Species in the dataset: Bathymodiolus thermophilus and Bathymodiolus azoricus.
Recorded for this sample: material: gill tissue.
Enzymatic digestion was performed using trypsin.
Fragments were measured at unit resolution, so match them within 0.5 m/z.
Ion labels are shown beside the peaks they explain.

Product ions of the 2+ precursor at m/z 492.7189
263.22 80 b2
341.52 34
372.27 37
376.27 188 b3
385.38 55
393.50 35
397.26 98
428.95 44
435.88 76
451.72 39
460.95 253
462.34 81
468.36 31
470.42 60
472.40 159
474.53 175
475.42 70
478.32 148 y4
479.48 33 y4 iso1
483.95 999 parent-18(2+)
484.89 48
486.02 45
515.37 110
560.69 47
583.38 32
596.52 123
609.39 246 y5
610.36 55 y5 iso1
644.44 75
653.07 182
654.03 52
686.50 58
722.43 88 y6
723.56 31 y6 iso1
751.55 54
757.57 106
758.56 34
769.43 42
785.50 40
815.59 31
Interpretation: M[Oxidation]DLMGM[Oxidation]VR (leaning, 70%) or M[Oxidation]DLM[Oxidation]GMVR (doubtful, 20%)